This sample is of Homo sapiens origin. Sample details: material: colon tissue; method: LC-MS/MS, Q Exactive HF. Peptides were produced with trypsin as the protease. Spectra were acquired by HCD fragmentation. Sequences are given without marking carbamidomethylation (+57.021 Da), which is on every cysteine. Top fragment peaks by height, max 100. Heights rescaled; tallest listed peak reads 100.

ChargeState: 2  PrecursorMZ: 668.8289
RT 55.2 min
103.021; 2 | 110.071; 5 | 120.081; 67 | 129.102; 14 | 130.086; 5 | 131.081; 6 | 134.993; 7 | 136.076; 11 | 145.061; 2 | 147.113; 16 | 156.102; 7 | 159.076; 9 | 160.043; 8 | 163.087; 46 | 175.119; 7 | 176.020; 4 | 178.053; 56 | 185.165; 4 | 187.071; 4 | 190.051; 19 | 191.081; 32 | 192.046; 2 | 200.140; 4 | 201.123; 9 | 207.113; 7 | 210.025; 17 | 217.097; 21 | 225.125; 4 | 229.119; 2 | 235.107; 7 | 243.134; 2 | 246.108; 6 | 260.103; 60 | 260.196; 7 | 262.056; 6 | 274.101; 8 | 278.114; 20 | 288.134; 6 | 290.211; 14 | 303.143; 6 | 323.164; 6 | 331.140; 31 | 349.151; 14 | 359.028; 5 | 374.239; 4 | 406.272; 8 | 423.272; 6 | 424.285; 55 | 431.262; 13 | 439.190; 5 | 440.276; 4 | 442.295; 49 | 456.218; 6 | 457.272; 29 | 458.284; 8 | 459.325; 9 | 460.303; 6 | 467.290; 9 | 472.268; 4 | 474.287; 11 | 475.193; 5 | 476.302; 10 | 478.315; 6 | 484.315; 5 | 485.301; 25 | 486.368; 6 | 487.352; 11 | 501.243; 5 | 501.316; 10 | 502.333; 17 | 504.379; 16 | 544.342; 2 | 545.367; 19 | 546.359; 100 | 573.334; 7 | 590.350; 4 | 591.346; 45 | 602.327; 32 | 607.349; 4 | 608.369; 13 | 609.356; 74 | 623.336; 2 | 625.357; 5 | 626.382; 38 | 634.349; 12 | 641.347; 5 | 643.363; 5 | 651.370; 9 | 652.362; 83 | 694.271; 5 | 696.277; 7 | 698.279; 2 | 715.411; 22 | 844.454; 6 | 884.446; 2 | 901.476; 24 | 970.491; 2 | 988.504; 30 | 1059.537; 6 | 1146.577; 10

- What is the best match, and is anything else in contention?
  [Carbamyl]-FSASGELGNGNIK (almost certain)

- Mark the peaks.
  147.113 = y1 | 260.196 = y2 | 374.239 = y3 | 431.262 = y4 | 602.327 = y6 | 715.411 = y7 | 844.454 = y8 | 901.476 = y9 | 988.504 = y10 | 1059.537 = y11 | 1146.577 = y12 | 191.081 = b1 | 278.114 = b2 | 349.151 = b3 | 129.102 = y1-H2O | 130.086 = y1-NH3 | 884.446 = y9-NH3 | 970.491 = y10-H2O | 260.103 = b2-H2O | 331.140 = b3-H2O | 475.193 = b5-H2O | 163.087 = a1 | 246.108 = SAS internal | 274.101 = SGE internal | 120.081 = Imm-F

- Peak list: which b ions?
  b1, b2 and b3.

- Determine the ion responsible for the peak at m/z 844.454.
  m/z 844.454 is identified as y8, representing the last 8 residues (ELGNGNIK), charge 1+.